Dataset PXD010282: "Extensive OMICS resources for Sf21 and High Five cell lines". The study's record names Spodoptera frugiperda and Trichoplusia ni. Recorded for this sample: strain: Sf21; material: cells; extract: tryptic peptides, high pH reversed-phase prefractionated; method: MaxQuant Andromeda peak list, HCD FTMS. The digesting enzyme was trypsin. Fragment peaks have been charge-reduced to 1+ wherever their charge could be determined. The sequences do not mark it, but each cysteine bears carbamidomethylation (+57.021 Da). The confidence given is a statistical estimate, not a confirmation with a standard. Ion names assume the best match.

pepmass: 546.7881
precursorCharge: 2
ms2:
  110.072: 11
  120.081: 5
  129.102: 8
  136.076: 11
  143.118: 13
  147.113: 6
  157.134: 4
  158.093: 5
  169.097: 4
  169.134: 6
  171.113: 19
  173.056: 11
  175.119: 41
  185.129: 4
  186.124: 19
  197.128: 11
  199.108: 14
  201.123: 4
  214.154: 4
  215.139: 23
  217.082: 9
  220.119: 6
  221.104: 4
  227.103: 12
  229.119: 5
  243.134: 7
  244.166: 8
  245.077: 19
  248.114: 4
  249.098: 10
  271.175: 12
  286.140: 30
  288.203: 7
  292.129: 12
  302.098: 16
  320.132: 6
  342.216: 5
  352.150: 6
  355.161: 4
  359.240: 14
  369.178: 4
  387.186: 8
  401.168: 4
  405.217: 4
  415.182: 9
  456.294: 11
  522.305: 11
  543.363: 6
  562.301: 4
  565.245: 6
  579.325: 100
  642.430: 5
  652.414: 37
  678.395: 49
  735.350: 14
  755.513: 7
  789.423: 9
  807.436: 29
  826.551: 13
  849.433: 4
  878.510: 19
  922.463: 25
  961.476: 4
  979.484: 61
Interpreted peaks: 136.076 -> imm(Y) | 143.118 -> a2 | 157.134 -> int(AI-CO) | 158.093 -> y1-NH3 | 171.113 -> b2 | 173.056 -> int(GD) | 175.119 -> y1 | 185.129 -> int(AI) | 201.123 -> int(EV-CO) | 217.082 -> int(DE-CO) | 229.119 -> int(EV) | 245.077 -> int(DE) | 271.175 -> y2-NH3 | 286.140 -> b3 | 288.203 -> y2 | 292.129 -> int(GYA) | 302.098 -> int(GDE) | 342.216 -> y3-NH3 | 359.240 -> y3 | 387.186 -> a4 | 401.168 -> int(GDEV) | 415.182 -> b4 | 522.305 -> y4 | 562.301 -> y5-NH3 | 579.325 -> y5 | 678.395 -> y6 | 789.423 -> y7-H2O | 807.436 -> y7 | 922.463 -> y8 | 961.476 -> y9-H2O | 979.484 -> y9
Call: LGDEVGYAIR
Confidence: 99%
Calculated monoisotopic mass: 1091.5611 Da | Intensity explained: 64% | Cleavages seen: 9 of 9 | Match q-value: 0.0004